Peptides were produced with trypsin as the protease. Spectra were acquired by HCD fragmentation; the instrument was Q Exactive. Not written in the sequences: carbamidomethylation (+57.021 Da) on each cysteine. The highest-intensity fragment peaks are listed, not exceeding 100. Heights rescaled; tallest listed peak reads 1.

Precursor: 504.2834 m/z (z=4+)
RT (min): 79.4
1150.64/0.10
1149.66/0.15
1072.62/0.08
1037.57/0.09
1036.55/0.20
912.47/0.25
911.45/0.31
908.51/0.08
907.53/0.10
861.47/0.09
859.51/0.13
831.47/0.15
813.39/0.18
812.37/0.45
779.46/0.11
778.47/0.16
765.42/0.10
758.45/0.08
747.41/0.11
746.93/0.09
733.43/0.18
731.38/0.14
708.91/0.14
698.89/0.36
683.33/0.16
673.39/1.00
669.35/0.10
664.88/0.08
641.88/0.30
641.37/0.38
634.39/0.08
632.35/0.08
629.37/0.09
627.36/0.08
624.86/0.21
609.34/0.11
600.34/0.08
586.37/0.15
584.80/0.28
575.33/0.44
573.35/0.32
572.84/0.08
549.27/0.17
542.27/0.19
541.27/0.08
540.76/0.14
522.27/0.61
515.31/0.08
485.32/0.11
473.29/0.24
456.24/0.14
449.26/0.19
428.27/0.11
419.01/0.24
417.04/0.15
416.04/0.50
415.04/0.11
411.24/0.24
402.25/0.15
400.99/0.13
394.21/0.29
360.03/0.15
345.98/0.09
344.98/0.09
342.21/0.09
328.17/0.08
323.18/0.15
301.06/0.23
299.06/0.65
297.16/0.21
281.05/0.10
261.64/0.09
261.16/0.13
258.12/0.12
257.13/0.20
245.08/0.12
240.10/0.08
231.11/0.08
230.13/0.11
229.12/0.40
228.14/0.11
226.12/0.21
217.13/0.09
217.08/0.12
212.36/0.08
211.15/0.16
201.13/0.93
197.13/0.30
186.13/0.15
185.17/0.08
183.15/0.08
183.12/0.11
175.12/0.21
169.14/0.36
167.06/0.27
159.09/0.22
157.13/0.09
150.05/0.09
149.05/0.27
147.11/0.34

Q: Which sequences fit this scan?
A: PGAPAQFPVLEEHRPLQK (99%)

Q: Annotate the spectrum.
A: 147.11 = y1 | 226.12 = b3 | 323.18 = b4 | 342.21 = int. VLE | 394.21 = b5 | 449.26 = y11+++ | 485.32 = y4 | 522.27 = b6 | 575.33 = y9++ | 624.86 = y10++ | 664.88 = y11-NH3++ | 669.35 = b7 | 673.39 = y11++ | 746.93 = y12++ | 778.47 = y6 | 861.47 = b16-H2O++ | 907.53 = y7 | 1036.55 = y8 | 1149.66 = y9